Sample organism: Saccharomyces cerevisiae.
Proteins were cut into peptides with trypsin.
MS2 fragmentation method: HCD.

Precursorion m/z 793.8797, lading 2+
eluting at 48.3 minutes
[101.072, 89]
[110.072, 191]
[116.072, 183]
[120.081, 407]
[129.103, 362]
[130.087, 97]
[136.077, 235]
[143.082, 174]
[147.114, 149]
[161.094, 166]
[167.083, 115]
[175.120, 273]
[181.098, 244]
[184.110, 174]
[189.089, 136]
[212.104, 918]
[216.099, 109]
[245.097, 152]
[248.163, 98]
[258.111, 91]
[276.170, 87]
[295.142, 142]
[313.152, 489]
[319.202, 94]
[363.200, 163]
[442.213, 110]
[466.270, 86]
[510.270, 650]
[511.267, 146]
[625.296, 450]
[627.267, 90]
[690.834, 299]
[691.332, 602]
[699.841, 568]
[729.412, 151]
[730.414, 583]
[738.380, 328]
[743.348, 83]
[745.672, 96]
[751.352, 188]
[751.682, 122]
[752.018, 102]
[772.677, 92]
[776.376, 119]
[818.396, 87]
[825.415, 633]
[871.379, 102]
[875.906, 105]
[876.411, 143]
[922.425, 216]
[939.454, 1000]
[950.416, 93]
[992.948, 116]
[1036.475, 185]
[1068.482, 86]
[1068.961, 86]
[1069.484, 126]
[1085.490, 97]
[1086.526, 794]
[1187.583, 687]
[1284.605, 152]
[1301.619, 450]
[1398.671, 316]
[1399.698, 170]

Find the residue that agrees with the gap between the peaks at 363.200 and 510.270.
Peak-to-peak difference 147.070; matches phenylalanine (F), residue mass 147.068.

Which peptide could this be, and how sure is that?
STPNTFNSLDFSTR (0.99)

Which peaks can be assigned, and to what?
m/z 120.081: imm F
m/z 161.094: a2+
m/z 175.120: y1+
m/z 184.110: int PN-CO
m/z 189.089: b2+
m/z 212.104: int PN
m/z 216.099: int NT
m/z 276.170: y2+
m/z 295.142: int TPN-H2O
m/z 313.152: int TPN
m/z 363.200: y3+
m/z 510.270: y4+
m/z 625.296: y5+
m/z 690.834: y12-H2O++
m/z 691.332: y12-NH3++
m/z 699.841: y12++
m/z 738.380: y6+
m/z 825.415: y7+
m/z 922.425: y8-NH3+
m/z 939.454: y8+
m/z 1086.526: y9+
m/z 1187.583: y10+
m/z 1284.605: y11-NH3+
m/z 1301.619: y11+
m/z 1398.671: y12+

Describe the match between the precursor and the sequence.
The expected m/z is 793.8759, making the error +4.8 ppm.